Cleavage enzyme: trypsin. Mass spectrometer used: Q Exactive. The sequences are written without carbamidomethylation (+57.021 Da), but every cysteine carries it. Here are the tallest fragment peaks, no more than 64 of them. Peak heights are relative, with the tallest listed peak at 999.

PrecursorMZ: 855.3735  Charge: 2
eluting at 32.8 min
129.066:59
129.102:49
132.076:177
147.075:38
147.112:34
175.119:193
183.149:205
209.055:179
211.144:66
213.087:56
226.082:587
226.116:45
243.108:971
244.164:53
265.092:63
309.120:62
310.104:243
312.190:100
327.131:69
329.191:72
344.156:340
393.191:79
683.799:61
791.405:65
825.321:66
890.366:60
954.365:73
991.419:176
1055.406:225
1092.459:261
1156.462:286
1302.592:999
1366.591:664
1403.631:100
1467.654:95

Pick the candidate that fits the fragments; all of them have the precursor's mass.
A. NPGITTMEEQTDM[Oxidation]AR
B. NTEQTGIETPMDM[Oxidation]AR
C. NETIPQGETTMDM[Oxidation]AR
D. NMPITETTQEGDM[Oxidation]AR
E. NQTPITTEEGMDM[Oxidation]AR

It's E: NQTPITTEEGMDM[Oxidation]AR. Counting the matched b and y ions gives 2 for A, 2 for B, 2 for C, 2 for D and 11 for E.

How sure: probable
Lower-ranked matches: NQTPITTEEGM[Oxidation]DMAR - outside chance
Assignments for the first candidate:
- 175.119: y1
- 183.149: internal PI-28
- 211.144: internal PI
- 226.082: b2-17
- 243.108: b2
- 312.190: internal TPI
- 327.131: b3-17
- 329.191: y3-64
- 344.156: b3
- 393.191: y3
- 683.799: y12^2
- 825.321: y7
- 890.366: y8-64
- 954.365: y8
- 991.419: y9-64
- 1055.406: y9
- 1092.459: y10-64
- 1156.462: y10
- 1302.592: y12-64
- 1366.591: y12
- 1467.654: y13